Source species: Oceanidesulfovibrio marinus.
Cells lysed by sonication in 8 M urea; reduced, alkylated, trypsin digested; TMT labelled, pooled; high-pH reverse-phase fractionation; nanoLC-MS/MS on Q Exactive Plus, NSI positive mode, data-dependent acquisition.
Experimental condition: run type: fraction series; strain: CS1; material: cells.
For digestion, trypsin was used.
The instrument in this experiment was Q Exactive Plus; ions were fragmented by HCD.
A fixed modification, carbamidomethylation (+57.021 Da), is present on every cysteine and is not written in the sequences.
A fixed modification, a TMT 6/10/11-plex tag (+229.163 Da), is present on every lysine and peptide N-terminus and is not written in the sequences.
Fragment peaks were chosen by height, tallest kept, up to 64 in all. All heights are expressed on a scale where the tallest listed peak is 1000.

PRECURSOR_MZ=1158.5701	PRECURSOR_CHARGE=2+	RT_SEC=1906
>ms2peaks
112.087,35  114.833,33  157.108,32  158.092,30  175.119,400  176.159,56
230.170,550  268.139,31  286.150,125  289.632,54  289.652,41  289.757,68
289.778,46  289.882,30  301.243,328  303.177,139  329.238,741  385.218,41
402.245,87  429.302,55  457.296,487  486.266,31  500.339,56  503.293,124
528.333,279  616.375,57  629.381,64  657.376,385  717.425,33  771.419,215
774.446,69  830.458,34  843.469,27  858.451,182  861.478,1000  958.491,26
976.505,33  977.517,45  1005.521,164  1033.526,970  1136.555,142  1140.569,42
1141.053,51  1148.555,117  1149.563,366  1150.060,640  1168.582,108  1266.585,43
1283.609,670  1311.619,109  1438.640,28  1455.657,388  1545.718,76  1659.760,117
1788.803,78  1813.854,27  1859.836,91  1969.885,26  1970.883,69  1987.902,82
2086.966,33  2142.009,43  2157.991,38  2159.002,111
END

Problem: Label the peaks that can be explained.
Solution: 112.09 immonium R-17 | 157.11 y1-18 | 158.09 y1-17 | 175.12 y1 | 230.17 tag ion | 286.15 y2-17 | 301.24 a1 | 303.18 y2 | 329.24 b1 | 385.22 y3-17 | 402.25 y3 | 429.30 a2 | 457.30 b2 | 486.27 y4-17 | 500.34 a3 | 503.29 y4 | 528.33 b3 | 616.38 y5 | 629.38 a4 | 657.38 b4 | 717.43 y6 | 771.42 b5 | 774.45 y7 | 830.46 a6 | 843.47 y8-18 | 858.45 b6 | 861.48 y8 | 958.49 y9-18 | 976.51 y9 | 1005.52 b7 | 1033.53 y10 | 1148.56 y11 | 1149.56 precursor-18^2 | 1150.06 precursor-17^2 | 1168.58 b8 | 1266.59 b9-17 | 1283.61 b9 | 1311.62 y12 | 1438.64 b11-17 | 1455.66 b11 | 1545.72 y14 | 1659.76 y15 | 1788.80 y16 | 1813.85 b15 | 1859.84 y17 | 1969.89 y18-18 | 1970.88 y18-17 | 1987.90 y18 | 2142.01 b18

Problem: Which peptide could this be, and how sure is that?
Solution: VQAENSFYDGDSGTLTVQR (confidence 0.99)

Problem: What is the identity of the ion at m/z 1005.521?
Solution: The peak at m/z 1005.521 is the ion b7, which here means the first 7 residues (VQAENSF), charge 1+.